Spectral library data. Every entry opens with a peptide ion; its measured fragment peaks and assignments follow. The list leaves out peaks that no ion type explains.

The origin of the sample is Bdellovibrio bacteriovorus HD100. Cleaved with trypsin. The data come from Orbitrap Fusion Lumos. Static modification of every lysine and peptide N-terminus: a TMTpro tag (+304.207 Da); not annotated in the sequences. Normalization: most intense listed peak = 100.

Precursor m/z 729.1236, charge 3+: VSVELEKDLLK
305.214	46 <cleaved tag>
376.286	26 <a1>
404.282	74 <b1>
451.319	100 <y1>
491.315	22 <b2>
564.402	27 <y2>
572.373	12 <b3-H2O>
590.381	26 <b3>
612.912	14 <y5^2>
677.491	46 <y3>
719.424	39 <b4>
754.943	91 <b8^2>
792.517	29 <y4>
811.484	42 <b9^2>
832.512	18 <b5>
848.033	12 <y9^2>
868.027	44 <b10^2>
891.544	49 <y10^2>
961.550	31 <b6>
1621.961	17 <b9>
Certainty: firm, 99%

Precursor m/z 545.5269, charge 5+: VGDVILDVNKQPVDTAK
303.200	10 <y3-H2O^2>
305.213	24 <cleaved tag>
312.155	16 <int(PVD)>
342.201	5 <int(ILD)>
404.283	11 <b1>
451.320	59 <y1>
522.356	29 <y2>
576.330	84 <b3>
605.394	12 <y3-H2O>
623.404	21 <y3>
675.399	100 <b4>
720.419	11 <y4-H2O>
738.431	41 <y4>
761.445	10 <int(DVNK)>
788.482	30 <b5>
831.508	5 <b10^2>
837.500	5 <y5>
916.541	6 <y6-H2O>
934.552	16 <y6>
1016.595	8 <b7>
Certainty: firm, 99%